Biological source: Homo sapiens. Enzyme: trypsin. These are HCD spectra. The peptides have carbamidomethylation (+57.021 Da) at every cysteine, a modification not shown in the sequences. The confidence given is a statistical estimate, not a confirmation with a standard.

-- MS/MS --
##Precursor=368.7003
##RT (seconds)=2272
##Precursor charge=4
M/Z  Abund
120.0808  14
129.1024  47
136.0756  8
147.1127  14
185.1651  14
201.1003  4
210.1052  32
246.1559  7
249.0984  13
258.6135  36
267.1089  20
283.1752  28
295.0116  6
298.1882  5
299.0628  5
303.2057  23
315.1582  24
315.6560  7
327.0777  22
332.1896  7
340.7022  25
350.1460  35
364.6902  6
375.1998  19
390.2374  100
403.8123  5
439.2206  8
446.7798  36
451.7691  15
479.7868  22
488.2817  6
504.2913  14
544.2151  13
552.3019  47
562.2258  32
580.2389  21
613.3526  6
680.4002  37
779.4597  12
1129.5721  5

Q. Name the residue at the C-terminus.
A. That is lysine (K).

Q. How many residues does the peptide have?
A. Residue count: 12.

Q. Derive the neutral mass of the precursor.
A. 1470.772 Da, from (m/z − 1.00728) × 4.

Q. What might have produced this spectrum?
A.
1. EHTPDIVKLYEK - high, 99%

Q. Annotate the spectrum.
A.
147.1127: y1
439.2206: y3
552.3019: y4
680.4002: y5
340.7022: y5++
779.4597: y6
390.2374: y6++
446.7798: y7++
298.1882: y7+++
504.2913: y8++
267.1089: b2
580.2389: b5
129.1024: y1-H2O
332.1896: y5-NH3++
249.0984: b2-H2O
350.1460: b3-H2O
562.2258: b5-H2O
136.0756: immonium Y